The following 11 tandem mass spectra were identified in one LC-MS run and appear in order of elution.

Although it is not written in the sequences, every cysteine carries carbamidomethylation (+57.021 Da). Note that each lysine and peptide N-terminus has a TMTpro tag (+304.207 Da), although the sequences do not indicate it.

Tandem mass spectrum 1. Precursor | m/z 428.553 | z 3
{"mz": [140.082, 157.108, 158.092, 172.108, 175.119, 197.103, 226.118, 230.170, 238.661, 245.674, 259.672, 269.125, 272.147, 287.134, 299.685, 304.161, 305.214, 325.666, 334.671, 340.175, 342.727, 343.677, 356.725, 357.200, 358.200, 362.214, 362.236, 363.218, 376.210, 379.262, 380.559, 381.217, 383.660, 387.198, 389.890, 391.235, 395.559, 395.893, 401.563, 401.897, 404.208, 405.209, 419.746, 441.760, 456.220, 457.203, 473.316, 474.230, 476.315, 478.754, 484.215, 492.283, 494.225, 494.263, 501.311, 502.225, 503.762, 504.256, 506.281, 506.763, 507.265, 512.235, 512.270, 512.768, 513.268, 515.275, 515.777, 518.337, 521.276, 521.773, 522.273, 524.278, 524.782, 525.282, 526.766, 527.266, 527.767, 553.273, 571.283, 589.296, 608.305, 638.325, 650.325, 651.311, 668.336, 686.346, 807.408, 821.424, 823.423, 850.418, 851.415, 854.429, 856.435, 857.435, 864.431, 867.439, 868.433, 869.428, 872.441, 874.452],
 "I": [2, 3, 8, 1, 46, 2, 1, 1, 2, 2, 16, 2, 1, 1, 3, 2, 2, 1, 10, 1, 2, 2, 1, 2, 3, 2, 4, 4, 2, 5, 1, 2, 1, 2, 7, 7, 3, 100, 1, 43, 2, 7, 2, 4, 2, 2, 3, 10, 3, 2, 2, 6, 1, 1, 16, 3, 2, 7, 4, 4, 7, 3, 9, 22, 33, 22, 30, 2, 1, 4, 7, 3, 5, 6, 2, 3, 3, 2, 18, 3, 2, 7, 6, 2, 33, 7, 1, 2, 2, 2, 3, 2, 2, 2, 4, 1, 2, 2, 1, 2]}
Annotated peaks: y1 +R at 175.119; y2 +E at 304.161; y3 +T at 405.209; y6++ +PPS[Phospho] at 383.660; b1 +G at 362.236; b2 +R at 518.337; b2++ at 259.672; b4++ +PP at 356.725; y1-H2O at 157.108; y1-NH3 at 158.092; y2-NH3 at 287.134; y3-H2O at 387.198; y4-H3PO4 at 474.230; y5-H3PO4 at 571.283; y6-H3PO4 at 668.336; y6-H3PO4++ at 334.671; b2-NH3 at 501.311; b3-NH3++ at 299.685; b5-H3PO4++ at 391.235; b6-H3PO4++ at 441.760; b7-H3PO4++ at 506.281; precursor-H3PO4+++ at 395.893; whole tag at 305.214
Top hit: GRPPS[Phospho]TER (prob. 0.99)
Species: Homo sapiens

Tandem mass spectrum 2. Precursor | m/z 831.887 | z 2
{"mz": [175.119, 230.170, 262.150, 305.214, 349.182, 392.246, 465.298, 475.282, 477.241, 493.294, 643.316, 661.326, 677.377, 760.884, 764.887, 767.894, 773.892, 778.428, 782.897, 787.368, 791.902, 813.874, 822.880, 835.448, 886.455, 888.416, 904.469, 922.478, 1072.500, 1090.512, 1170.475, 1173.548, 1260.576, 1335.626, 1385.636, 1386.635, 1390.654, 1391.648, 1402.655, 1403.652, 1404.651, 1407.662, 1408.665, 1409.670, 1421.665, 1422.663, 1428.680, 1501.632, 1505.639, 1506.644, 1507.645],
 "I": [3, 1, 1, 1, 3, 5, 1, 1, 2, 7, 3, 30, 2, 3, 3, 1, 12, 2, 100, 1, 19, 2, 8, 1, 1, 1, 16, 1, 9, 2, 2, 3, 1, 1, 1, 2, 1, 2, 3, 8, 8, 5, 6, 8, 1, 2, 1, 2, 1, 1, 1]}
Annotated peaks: y1 +R at 175.119; y2 +S at 262.150; y3 +S at 349.182; y4 +Q at 477.241; y6 +PS at 661.326; y11 at 1170.475; b1 +S at 392.246; b2 +T at 493.294; b4 +PS at 677.377; b5 +T at 778.428; b6 +G at 835.448; y6-H2O at 643.316; y8-H3PO4 at 787.368; y9-H3PO4 at 888.416; y11-H3PO4 at 1072.500; y12-H3PO4 at 1173.548; b2-H2O at 475.282; b7-H3PO4 at 904.469; a2 at 465.298; precursor-H3PO4++ at 782.897; precursor-H2O++ at 822.880; whole tag at 305.214
Top hit: STPSTGS[Phospho]PSQSSR (prob. 0.95)
Species: Homo sapiens

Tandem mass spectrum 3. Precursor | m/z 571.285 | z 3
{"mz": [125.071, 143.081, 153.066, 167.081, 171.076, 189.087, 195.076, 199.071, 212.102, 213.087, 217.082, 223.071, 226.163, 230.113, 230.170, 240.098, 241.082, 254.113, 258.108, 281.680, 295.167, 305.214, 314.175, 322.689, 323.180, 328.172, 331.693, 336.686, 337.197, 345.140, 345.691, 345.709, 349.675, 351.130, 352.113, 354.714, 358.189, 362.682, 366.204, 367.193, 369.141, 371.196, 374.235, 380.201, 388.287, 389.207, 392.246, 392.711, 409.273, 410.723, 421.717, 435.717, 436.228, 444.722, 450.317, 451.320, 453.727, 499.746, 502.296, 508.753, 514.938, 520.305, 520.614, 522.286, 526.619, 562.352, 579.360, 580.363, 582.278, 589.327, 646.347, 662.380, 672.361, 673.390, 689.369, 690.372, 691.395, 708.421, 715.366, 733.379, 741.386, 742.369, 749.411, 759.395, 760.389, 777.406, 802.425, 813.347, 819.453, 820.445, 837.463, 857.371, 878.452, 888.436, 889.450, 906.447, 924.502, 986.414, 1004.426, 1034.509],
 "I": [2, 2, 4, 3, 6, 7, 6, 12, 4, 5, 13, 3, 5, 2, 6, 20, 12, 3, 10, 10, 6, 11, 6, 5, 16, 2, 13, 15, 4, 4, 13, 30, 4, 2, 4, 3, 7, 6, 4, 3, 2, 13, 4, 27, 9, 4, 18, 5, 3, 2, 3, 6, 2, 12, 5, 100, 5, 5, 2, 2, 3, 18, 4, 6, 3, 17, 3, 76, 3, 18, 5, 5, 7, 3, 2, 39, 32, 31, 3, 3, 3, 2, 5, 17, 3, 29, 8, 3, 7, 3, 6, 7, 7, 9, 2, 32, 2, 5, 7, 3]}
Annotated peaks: y1 +K at 451.320; y1++ at 226.163; y2 +E at 580.363; y3 +Q at 708.421; y3++ at 354.714; y4 +E at 837.463; y5 +S at 924.502; b1 +S at 392.246; b2 +Q at 520.305; b6 at 1004.426; y2-H2O at 562.352; y2-H2O++ at 281.680; y3-NH3 at 691.395; y3-H2O++ at 345.709; y4-H2O at 819.453; y4-NH3++ at 410.723; b2-H2O at 502.296; b3-H3PO4 at 589.327; b4-H3PO4 at 690.372; b5-H3PO4 at 777.406; b5-H2O at 857.371; b6-H3PO4 at 906.447; b6-H2O at 986.414; b7-H3PO4 at 1034.509; internal TS-H2O at 171.076; internal TS at 189.087; internal SE-H2O at 199.071; internal SE at 217.082; internal EQ-CO at 230.113; internal EQ-H2O at 240.098; internal EQ at 258.108; internal SEQ at 345.140; whole tag at 305.214
Top hit: SQS[Phospho]TSEQEK (prob. 0.98)
Species: Homo sapiens

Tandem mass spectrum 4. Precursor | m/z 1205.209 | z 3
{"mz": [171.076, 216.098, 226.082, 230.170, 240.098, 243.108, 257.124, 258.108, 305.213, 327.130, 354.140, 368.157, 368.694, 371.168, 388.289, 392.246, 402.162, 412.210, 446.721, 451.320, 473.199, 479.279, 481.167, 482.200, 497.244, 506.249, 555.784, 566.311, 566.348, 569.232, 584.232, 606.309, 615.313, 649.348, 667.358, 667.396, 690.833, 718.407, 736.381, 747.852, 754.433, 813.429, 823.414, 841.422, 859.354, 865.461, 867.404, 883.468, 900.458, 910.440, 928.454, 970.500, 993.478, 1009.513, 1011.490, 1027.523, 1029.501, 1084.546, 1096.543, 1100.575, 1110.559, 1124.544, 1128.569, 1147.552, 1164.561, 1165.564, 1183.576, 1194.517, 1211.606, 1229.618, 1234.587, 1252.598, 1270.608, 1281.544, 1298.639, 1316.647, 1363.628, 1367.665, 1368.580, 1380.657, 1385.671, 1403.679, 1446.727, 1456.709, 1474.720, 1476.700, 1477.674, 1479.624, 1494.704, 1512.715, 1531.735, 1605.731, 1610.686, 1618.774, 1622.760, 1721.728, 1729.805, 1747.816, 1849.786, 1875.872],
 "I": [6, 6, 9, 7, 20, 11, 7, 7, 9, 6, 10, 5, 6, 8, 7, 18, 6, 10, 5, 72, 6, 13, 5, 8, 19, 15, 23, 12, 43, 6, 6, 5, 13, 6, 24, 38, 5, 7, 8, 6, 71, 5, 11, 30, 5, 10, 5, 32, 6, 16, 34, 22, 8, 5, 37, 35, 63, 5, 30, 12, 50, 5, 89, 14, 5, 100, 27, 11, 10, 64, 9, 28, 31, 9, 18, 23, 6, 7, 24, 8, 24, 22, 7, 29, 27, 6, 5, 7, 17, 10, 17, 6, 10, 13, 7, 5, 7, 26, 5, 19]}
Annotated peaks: y1 +K at 451.320; y2 +D at 566.348; y3 +T at 667.396; y4 +S at 754.433; y5 +E at 883.468; y6 +S at 970.500; y7 +G at 1027.523; y8 +S[Phospho] at 1194.517; y9 +S at 1281.544; y10 +S at 1368.580; y12 +NQ at 1610.686; b1 +S at 392.246; b2 +S at 479.279; b3 +S at 566.311; b4 +T at 667.358; b6 +SS at 841.422; b7 +S at 928.454; b8 +T at 1029.501; b9 +V at 1128.569; b10 +T at 1229.618; b11 +S at 1316.647; b12 +S at 1403.679; b13 +A at 1474.720; b14 +G at 1531.735; b15 +S at 1618.774; b16 +E at 1747.816; b17 +Q at 1875.872; y5-H2O at 865.461; y7-H2O at 1009.513; y8-H3PO4 at 1096.543; y9-H3PO4 at 1183.576; y10-H3PO4 at 1270.608; y11-NH3 at 1479.624; y12-H3PO4 at 1512.715; y13-NH3 at 1721.728; y14-NH3 at 1849.786; b4-H2O at 649.348; b5-H2O at 736.381; b6-H2O at 823.414; b7-H2O at 910.440; b8-H2O at 1011.490; b9-H2O at 1110.559; b10-H2O at 1211.606; b11-H2O at 1298.639; b12-H2O at 1385.671; b13-H2O at 1456.709; b16-H2O at 1729.805; a6 at 813.429; a7 at 900.458; a9 at 1100.575; a13 at 1446.727; internal QS at 216.098; internal EQ-H2O at 240.098; internal QN at 243.108; internal QQ at 257.124; internal EQ at 258.108; internal QQN at 371.168; internal GSEQ at 402.162; internal SEQQ at 473.199; whole tag at 305.213
Top hit: SSSTSSSTVTSSAGSEQQNQSSS[Phospho]GSESTDK (prob. 0.95)
Species: Homo sapiens

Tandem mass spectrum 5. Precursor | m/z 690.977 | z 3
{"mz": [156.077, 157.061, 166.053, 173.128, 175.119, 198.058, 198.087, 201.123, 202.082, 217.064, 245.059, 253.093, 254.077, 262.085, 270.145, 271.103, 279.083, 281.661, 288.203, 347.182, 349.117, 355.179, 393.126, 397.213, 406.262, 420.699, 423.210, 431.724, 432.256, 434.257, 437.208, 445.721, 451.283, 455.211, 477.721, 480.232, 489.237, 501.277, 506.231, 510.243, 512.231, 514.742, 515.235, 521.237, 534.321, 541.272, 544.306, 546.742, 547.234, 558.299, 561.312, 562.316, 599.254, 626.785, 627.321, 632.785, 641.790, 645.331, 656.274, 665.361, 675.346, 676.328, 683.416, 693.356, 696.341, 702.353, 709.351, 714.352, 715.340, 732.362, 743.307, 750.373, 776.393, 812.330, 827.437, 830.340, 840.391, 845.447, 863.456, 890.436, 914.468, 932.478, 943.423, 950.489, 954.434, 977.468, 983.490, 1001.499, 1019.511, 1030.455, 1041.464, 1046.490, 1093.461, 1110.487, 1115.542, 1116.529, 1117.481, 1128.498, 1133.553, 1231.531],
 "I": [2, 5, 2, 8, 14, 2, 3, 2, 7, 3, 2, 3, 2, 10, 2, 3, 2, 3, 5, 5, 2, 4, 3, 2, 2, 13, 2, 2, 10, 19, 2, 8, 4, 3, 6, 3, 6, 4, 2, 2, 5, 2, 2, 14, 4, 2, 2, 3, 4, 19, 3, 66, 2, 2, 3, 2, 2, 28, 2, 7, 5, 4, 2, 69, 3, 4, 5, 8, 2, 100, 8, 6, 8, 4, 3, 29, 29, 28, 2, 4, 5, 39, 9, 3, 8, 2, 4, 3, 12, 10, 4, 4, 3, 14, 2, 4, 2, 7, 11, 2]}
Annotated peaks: y1 +R at 175.119; y2 +L at 288.203; y4 +GS at 432.256; y5 +S[Phospho] at 599.254; y6 +G at 656.274; y7 +S at 743.307; y8 +S at 830.340; y9 +I at 943.423; y10 +S at 1030.455; y11 +S at 1117.481; y12 +N at 1231.531; b1 +E at 434.257; b2 +Q at 562.316; b3 +M at 693.356; b4 +M[Oxidation] at 840.391; b5 +N at 954.434; b6 +S at 1041.464; b7 +S at 1128.498; y5-H3PO4 at 501.277; y6-H3PO4 at 558.299; y7-H3PO4 at 645.331; y8-H3PO4 at 732.362; y8-H2O at 812.330; y9-H3PO4 at 845.447; y10-H3PO4 at 932.478; y11-H3PO4 at 1019.511; y12-H3PO4 at 1133.553; b2-H2O at 544.306; b3-H2O at 675.346; b3-NH3 at 676.328; b4-CH4SO at 776.393; b5-CH4SO at 890.436; b6-CH4SO at 977.468; b7-H2O at 1110.487; a1 at 406.262; a2 at 534.321; a3 at 665.361; internal SI-CO at 173.128; internal SI at 201.123; internal NS at 202.082; internal M[Oxidation]N at 262.085; internal MM[Oxidation] at 279.083; internal M[Oxidation]NS at 349.117; internal MM[Oxidation]N at 393.126
Top hit: EQMM[Oxidation]NSSISSGS[Phospho]GSLR (prob. 0.85); or EQMM[Oxidation]NSSISSGSGS[Phospho]LR (prob. 0.10)
Too few site-determining ions to place the modification firmly.
Species: Homo sapiens

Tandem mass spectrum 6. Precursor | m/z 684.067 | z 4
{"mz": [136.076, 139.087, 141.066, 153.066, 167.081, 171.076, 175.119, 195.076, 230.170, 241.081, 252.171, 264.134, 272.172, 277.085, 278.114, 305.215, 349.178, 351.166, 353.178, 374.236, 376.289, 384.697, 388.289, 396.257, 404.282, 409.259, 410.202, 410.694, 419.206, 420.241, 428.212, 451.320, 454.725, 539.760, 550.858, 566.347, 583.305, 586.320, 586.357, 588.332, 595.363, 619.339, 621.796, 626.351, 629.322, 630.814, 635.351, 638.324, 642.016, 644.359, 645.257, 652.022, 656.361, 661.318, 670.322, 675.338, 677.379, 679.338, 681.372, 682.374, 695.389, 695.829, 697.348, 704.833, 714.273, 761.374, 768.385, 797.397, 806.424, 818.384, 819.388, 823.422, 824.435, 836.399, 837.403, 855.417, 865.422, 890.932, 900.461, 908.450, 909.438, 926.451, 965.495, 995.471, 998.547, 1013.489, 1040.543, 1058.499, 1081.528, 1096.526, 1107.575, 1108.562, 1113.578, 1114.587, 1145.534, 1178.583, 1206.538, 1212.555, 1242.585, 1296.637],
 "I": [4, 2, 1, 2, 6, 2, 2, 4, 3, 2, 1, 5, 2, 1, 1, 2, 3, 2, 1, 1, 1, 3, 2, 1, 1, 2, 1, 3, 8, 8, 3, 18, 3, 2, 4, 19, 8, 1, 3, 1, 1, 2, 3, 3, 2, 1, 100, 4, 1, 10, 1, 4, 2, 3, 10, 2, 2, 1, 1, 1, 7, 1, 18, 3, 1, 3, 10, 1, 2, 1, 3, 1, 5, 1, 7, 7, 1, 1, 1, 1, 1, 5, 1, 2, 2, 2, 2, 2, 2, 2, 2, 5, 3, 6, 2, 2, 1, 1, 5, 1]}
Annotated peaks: y1 +K at 451.320; y2 +D at 566.347; y3 +E at 695.389; y4 +E at 824.435; y6 +SM[Oxidation] at 1058.499; y7 +S at 1145.534; y8 +P at 1242.585; y8++ at 621.796; y9++ +P at 670.322; b1 +D at 420.241; b2 +Y at 583.305; b3 +N at 697.348; b4 +A at 768.385; b5 +S at 855.417; b6 +A at 926.451; b7 +S at 1013.489; y3-H2O at 677.379; y4-H2O at 806.424; y7-CH4SO at 1081.528; y8-CH4SO at 1178.583; y9-CH4SO++ at 638.324; y9-H2O++ at 661.318; y10-H3PO4++ at 704.833; y11-H3PO4++ at 761.374; y14-H3PO4++ at 890.932; b3-H2O at 679.338; b5-H2O at 837.403; b6-H2O at 908.450; b7-H2O at 995.471; b8-H2O at 1096.526; b10-H3PO4 at 1296.637; internal PPSSM[Oxidation]E at 645.257; imm Y at 136.076; whole tag at 305.215
Top hit: DYNASASTIS[Phospho]PPSSM[Oxidation]EEDK (prob. 0.95)
Species: Homo sapiens

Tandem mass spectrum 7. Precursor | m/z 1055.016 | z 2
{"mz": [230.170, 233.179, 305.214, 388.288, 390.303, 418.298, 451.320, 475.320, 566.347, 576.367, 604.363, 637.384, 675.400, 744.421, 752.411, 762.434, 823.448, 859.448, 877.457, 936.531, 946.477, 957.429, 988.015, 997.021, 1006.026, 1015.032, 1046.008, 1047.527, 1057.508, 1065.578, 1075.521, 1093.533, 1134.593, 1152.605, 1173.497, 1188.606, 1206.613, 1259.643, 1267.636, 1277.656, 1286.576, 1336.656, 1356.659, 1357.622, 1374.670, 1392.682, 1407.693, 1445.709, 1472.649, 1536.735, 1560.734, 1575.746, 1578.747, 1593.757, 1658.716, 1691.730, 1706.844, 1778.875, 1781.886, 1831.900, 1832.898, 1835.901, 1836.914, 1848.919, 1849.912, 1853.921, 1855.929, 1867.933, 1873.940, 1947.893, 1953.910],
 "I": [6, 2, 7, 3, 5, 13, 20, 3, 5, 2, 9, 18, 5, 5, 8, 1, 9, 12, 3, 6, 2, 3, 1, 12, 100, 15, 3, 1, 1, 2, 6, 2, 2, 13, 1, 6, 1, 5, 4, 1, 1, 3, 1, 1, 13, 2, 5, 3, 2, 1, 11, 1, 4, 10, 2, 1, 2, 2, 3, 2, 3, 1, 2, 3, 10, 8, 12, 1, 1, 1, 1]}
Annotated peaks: y1 +K at 451.320; y2 +D at 566.347; y3 +A at 637.384; y4 +D at 752.411; y5 +A at 823.448; y6 +L at 936.531; y7 +E at 1065.578; y8 +S at 1152.605; y9 +D at 1267.636; y13 at 1691.730; b1 +L at 418.298; b2 +G at 475.320; b3 +E at 604.363; b4 +A at 675.400; b6 +S[Phospho]D at 957.429; b8 +SE at 1173.497; b9 +L at 1286.576; b10 +A at 1357.622; b11 +D at 1472.649; b13 +AD at 1658.716; y8-H2O at 1134.593; y10-H3PO4 at 1336.656; y11-H3PO4 at 1407.693; y12-H3PO4 at 1536.735; y13-H3PO4 at 1593.757; b5-H3PO4 at 744.421; b6-H3PO4 at 859.448; b7-H3PO4 at 946.477; b8-H3PO4 at 1075.521; b9-H3PO4 at 1188.606; b10-H3PO4 at 1259.643; b11-H3PO4 at 1374.670; b12-H3PO4 at 1445.709; b13-H3PO4 at 1560.734; a1 at 390.303; a3 at 576.367; precursor-H3PO4++ at 1006.026; precursor-H2O++ at 1046.008; whole tag at 305.214
Top hit: LGEAS[Phospho]DSELADADK (prob. 0.95); or LGEASDS[Phospho]ELADADK (prob. 0.05)
Too few site-determining ions to place the modification firmly.
Species: Homo sapiens

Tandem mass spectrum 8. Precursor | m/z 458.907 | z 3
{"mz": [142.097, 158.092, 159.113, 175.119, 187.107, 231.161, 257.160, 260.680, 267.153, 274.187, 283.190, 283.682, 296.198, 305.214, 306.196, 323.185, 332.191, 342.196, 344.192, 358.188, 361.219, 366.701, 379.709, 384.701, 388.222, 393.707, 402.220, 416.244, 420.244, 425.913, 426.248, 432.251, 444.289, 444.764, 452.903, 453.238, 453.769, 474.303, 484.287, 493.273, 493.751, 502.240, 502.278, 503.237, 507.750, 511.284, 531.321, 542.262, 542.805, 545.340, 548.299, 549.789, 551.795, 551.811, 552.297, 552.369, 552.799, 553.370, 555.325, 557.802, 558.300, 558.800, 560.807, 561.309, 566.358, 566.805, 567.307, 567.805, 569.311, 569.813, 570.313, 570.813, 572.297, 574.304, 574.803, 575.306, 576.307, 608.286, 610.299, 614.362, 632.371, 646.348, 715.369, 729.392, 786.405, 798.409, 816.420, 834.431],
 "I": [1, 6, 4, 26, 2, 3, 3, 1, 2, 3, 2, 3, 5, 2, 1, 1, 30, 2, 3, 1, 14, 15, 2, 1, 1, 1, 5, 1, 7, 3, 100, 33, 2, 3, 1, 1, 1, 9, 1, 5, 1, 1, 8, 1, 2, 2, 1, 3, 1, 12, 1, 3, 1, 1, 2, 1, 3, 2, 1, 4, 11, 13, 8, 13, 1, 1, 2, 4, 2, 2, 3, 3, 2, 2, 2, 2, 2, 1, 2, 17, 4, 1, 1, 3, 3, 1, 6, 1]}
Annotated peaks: y1 +R at 175.119; y2 +V at 274.187; y3 +S at 361.219; y4 +I at 474.303; y5 +A at 545.340; b1++ +R at 231.161; b3++ +SD at 332.191; b6++ +S[Phospho]AI at 507.750; y1-NH3 at 158.092; y2-NH3 at 257.160; y3-NH3 at 344.192; y6-H3PO4 at 614.362; y7-H3PO4 at 729.392; y8-H3PO4 at 816.420; b2-NH3 at 531.321; b3-NH3 at 646.348; b3-H2O++ at 323.185; b4-H3PO4++ at 366.701; b5-H3PO4++ at 402.220; b7-H3PO4++ at 502.278; b7-H2O++ at 542.262; b8-H3PO4++ at 551.811; precursor-H3PO4+++ at 426.248; precursor-H2O+++ at 452.903; internal SV-CO at 159.113; internal SV at 187.107; whole tag at 305.214; precursor-H2O+++ M+1 at 453.238
Top hit: RSDS[Phospho]AISVR (prob. 0.98)
Species: Homo sapiens

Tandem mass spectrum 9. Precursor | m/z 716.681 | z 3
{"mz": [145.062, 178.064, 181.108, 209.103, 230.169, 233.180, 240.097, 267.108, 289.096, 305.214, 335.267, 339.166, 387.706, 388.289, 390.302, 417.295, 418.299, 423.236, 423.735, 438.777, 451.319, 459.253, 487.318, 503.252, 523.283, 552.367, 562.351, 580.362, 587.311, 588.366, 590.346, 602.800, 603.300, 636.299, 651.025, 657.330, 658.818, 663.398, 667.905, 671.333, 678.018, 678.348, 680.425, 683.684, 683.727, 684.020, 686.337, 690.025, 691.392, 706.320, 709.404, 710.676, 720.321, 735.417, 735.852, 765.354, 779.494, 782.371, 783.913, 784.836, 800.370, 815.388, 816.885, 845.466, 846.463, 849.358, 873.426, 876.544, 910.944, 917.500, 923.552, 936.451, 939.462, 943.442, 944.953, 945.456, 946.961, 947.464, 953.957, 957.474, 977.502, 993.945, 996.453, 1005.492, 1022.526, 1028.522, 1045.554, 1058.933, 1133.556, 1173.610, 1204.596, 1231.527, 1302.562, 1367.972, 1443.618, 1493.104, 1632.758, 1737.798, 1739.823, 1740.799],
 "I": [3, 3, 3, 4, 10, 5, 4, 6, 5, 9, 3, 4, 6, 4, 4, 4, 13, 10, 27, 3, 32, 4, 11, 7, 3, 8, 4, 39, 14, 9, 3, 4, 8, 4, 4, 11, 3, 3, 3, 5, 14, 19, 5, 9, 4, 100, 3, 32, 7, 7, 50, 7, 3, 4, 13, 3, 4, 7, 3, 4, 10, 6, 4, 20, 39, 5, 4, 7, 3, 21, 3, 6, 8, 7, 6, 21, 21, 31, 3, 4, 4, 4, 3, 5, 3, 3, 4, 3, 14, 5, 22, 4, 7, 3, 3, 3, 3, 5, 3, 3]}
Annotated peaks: y1 +K at 451.319; y2 +E at 580.362; y3 +E at 709.404; y4 +H at 846.463; y4++ at 423.735; y5 +A at 917.500; y5++ at 459.253; y6 +Q at 1045.554; y6++ at 523.283; y7++ +C at 603.300; y10++ +TEQ at 782.371; b1 +L at 418.299; b3 +S[Phospho]T at 686.337; b4 +E at 815.388; b5 +Q at 943.442; b7 +CQ at 1231.527; b8 +A at 1302.562; b9++ +H at 720.321; b10++ +E at 784.836; b11++ +E at 849.358; y2-H2O at 562.351; y3-H2O at 691.392; y6-NH3 at 1028.522; y8-NH3++ at 658.818; y11-H3PO4 at 1632.758; y11-H3PO4++ at 816.885; b2-H3PO4 at 487.318; b3-H3PO4 at 588.366; b5-H3PO4 at 845.466; b6-H3PO4 at 1005.492; b7-H3PO4 at 1133.556; b8-H3PO4 at 1204.596; b9-H3PO4++ at 671.333; b10-H3PO4++ at 735.852; b11-H3PO4++ at 800.370; a1 at 390.302; precursor-H3PO4+++ at 684.020; precursor-H2O+++ at 710.676; internal AH-CO at 181.108; internal AH at 209.103; internal HE at 267.108; internal QC at 289.096; whole tag at 305.214
Top hit: LS[Phospho]TEQCQAHEEK (prob. 0.95)
Species: Homo sapiens

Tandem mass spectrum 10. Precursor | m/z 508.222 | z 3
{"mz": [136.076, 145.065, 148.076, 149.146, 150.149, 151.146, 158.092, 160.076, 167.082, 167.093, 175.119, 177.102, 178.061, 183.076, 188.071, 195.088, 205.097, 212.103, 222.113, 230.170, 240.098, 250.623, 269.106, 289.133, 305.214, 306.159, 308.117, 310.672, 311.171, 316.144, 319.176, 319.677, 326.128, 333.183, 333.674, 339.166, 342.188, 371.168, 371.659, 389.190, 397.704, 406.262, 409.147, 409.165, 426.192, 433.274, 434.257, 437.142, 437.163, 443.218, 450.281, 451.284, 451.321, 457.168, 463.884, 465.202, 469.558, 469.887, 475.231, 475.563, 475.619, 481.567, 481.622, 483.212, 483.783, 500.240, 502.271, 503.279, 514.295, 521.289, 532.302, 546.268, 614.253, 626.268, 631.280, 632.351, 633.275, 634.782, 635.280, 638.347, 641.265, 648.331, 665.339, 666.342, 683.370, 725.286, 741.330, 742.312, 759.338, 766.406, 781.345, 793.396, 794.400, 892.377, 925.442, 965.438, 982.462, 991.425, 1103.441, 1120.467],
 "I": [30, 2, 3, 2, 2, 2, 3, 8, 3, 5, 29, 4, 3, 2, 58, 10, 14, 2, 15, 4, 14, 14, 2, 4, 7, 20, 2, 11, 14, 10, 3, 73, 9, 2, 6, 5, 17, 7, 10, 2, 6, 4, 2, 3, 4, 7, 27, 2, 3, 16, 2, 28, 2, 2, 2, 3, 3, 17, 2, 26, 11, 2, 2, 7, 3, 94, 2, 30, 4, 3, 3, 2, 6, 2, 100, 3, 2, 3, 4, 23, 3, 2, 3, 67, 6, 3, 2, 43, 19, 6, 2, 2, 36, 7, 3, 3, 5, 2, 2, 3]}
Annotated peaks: y1 +R at 175.119; y2 +M at 306.159; y3 +H at 443.218; y3++ at 222.113; y4 +G at 500.240; y4++ at 250.623; y5 +M at 631.280; y5++ at 316.144; y6 +Q at 759.338; b1 +E at 434.257; b4 +S[Phospho]YQ at 892.377; y1-NH3 at 158.092; y2-NH3 at 289.133; y3-NH3 at 426.192; y4-NH3 at 483.212; y5-NH3 at 614.253; y6-NH3 at 742.312; y6-NH3++ at 371.659; y8-H3PO4 at 991.425; b2-H3PO4 at 503.279; b3-H3PO4 at 666.342; b4-H3PO4 at 794.400; b5-H3PO4 at 925.442; b6-H3PO4 at 982.462; a1 at 406.262; precursor-H3PO4+++ at 475.563; internal GH-CO at 167.093; internal GH at 195.088; internal HM at 269.106; internal MGH at 326.128; internal MGHM at 457.168; imm Y at 136.076; whole tag at 305.214
Top hit: ES[Phospho]YQMGHMR (prob. 0.99)
Species: Homo sapiens

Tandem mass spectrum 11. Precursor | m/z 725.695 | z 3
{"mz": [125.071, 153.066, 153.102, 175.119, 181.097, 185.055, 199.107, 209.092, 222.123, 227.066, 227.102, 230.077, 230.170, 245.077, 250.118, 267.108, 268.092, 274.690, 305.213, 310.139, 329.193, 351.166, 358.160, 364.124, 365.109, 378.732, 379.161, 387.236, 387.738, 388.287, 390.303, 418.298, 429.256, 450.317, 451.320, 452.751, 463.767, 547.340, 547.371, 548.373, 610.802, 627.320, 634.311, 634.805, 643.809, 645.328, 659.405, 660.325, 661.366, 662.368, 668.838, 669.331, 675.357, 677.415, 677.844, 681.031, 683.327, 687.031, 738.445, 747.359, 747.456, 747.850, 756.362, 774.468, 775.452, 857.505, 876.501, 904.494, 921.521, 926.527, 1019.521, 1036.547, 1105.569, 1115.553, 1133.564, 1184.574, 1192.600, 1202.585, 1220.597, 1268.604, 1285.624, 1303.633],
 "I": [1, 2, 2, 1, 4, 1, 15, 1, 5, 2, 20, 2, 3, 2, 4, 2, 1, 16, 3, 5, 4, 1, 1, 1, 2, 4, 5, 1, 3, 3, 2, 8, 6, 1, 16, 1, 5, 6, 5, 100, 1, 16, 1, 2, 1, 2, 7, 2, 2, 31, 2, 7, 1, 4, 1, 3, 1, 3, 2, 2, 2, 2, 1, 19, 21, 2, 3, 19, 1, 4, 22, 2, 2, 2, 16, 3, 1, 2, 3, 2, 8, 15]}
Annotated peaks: y1 +K at 451.320; y2 +P at 548.373; y2++ at 274.690; y3 +E at 677.415; y4 +P at 774.468; y4++ at 387.738; b1 +L at 418.298; b2 +E at 547.340; b3 +D at 662.368; b4 +L at 775.452; b5 +E at 904.494; b6 +D at 1019.521; b7 +N at 1133.564; b8 +S at 1220.597; y3-H2O at 659.405; y4-H2O++ at 378.732; y5-H3PO4 at 857.505; y5-H3PO4++ at 429.256; b7-H2O at 1115.553; b8-H2O at 1202.585; b9-H3PO4 at 1303.633; a1 at 390.303; a4 at 747.456; a5 at 876.501; a7 at 1105.569; a8 at 1192.600; internal PE-CO at 199.107; internal PE-H2O at 209.092; internal ED-H2O at 227.066; internal PE at 227.102; internal DN at 230.077; internal ED at 245.077; internal EDL at 358.160; whole tag at 305.213
Top hit: LEDLEDNST[Phospho]PEPK (prob. 0.99)
Species: Homo sapiens

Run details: Sample species: Homo sapiens. Recorded for this sample: run type: fraction series; extract: Fe-NTA phosphopeptide enrichment; fraction: 9. Cleaved with trypsin. Note that the data were acquired on Orbitrap Ascend with HCD fragmentation.